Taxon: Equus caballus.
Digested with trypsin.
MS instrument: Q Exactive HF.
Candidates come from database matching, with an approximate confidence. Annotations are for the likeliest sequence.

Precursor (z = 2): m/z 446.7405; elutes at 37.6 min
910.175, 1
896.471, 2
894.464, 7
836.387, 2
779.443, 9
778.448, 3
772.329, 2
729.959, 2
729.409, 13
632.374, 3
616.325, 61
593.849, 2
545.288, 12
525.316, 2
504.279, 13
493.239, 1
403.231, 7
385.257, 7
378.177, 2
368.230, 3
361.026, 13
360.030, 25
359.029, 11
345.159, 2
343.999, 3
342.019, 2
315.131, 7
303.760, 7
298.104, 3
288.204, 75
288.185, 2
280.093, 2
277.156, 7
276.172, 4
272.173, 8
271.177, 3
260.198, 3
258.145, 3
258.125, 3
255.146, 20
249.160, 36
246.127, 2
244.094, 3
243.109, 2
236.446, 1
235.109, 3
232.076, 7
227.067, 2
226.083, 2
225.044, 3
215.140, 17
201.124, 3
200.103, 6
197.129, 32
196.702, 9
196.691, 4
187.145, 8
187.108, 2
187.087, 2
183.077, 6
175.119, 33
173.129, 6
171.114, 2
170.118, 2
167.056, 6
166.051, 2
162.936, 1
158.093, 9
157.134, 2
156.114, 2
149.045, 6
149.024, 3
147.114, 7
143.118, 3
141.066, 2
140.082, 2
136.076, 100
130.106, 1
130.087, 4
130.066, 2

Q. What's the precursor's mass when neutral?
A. The m/z less the proton mass (1.00728), all multiplied by 2, is 891.466 Da.

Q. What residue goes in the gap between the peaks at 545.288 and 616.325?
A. Gap 71.037: alanine (A), residue mass 71.037.

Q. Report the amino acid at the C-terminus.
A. Arginine, written R.

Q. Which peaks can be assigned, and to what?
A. {"136.076": "immonium Y", "616.325": "y5", "249.160": "a2", "175.119": "y1", "255.146": "y2-NH3", "729.409": "y6", "545.288": "y4", "158.093": "y1-NH3", "272.173": "y2", "277.156": "b2", "232.076": "int AC(cam)", "385.257": "y3", "368.230": "y3-NH3", "345.159": "int LAC(cam)"}

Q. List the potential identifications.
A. YLAC(cam)LPR, 99%
Looks chimeric with: EIAQDFKTDLR (3+), giving y2 288.204, y3 403.231, y4 504.279, y5 632.374, y6 779.443, y7 894.464